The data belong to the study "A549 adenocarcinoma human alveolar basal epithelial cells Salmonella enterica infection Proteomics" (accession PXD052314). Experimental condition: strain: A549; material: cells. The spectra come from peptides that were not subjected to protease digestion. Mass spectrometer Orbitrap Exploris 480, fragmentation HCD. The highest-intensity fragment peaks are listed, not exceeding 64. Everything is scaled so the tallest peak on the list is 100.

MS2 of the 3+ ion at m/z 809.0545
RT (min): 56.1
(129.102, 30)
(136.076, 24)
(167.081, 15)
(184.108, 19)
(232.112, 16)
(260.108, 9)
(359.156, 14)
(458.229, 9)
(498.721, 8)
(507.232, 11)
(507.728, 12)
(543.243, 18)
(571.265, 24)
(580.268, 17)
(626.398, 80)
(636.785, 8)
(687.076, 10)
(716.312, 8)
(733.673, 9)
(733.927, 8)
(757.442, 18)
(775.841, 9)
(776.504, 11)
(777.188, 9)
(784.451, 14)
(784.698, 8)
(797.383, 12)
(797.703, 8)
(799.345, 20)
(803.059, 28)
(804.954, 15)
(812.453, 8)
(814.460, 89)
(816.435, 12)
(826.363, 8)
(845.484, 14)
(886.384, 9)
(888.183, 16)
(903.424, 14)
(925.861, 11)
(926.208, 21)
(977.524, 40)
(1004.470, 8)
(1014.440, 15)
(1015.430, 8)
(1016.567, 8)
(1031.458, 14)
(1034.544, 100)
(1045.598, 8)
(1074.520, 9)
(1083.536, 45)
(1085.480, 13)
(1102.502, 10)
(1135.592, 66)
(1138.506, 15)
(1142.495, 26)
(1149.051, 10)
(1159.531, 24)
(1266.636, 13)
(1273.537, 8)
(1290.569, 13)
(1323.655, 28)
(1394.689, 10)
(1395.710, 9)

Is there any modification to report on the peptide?
Modifications to report: none.

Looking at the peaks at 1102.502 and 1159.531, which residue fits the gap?
Taking the difference yields 57.029, in agreement with glycine (G), residue mass 57.021.

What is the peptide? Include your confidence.
#1 QMGTNRGASQAGMTGYGMPRQIL (confidence 0.99)

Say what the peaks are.
imm(Y) at 136.076, a2 at 232.112, b2 at 260.108, b10-H2O++ at 507.232, b10-NH3++ at 507.728, b11-NH3++ at 543.243, b12-H2O++ at 571.265, b12++ at 580.268, y5 at 626.398, b13-H2O++ at 636.785, b15-NH3++ at 716.312, y6 at 757.442, b8-NH3 at 799.345, p-H2O+++ at 803.059, y7 at 814.460, b9-NH3 at 886.384, y8 at 977.524, b10-NH3 at 1014.440, y9 at 1034.544, y21-H2O++ at 1074.520, y21++ at 1083.536, b11-NH3 at 1085.480, b11 at 1102.502, y10 at 1135.592, b12-NH3 at 1142.495, y22++ at 1149.051, b12 at 1159.531, y11 at 1266.636, b13-NH3 at 1273.537, b13 at 1290.569, y12 at 1323.655, y13 at 1394.689

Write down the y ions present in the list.
y5, y6, y7, y8, y9, y10, y11, y12, y13, y21 and y22.

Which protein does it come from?
Transgelin-2 (TAGLN2, P37802, Homo sapiens), residues 177 to 199.

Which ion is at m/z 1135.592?
m/z 1135.592, ion y10, the last 10 residues (TGYGMPRQIL), charge 1+.

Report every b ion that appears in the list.
b2, b11, b12 and b13.